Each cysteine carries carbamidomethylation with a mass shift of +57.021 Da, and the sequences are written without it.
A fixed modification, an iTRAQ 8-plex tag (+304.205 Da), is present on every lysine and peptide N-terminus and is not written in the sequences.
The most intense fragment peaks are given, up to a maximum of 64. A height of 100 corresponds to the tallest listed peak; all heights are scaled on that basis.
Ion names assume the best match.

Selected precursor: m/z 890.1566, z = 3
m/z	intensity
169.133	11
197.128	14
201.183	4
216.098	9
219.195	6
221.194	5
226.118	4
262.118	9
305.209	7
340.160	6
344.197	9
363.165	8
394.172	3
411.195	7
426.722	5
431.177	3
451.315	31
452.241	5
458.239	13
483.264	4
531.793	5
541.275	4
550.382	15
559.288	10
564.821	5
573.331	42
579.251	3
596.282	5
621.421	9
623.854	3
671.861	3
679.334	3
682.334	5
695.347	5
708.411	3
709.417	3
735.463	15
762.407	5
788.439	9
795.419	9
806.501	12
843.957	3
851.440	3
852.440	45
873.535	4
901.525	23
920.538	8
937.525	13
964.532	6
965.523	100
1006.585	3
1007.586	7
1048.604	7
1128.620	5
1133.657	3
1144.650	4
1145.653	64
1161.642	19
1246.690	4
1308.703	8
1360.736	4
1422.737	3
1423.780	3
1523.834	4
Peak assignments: int PV-CO at 169.133, int PV at 197.128, int NT at 216.098, int PGA at 226.118, int FN at 262.118, tag ion at 305.209, int PGAN at 340.160, int PVF at 344.197, int FNT at 363.165, int PGANA at 411.195, y1 at 451.315, b1 at 452.241, int PVFN at 458.239, y2 at 550.382, int PVFNT at 559.288, y9-NH3^2+ at 564.821, y9^2+ at 573.331, y3 at 621.421, y10^2+ at 623.854, y11-H2O^2+ at 671.861, b3 at 682.334, y4 at 735.463, b5-CH4SO at 788.439, b4 at 795.419, y5 at 806.501, y14-NH3^2+ at 843.957, b5 at 852.440, b6-CH4SO at 901.525, y6 at 920.538, y16^2+ at 937.525, b6 at 965.523, y8 at 1048.604, y9-NH3 at 1128.620, y9 at 1145.653, b8 at 1161.642, y10 at 1246.690, b9 at 1308.703, y11 at 1360.736, b10 at 1422.737
Peptide candidates:
- M[+15.9949]TEIGIPVFNTPGANANAVK (0.65)
- M[+15.9949]TELGIPVFNTPGANANAVK (0.35)
The sequence fits with Ile and with Leu.
Precursor neutral mass: 2667.448 Da

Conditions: The sample is from Phaeodactylum tricornutum. Sample conditions: material: cells. Proteins were digested with trypsin. Instrument used: LTQ Orbitrap Velos.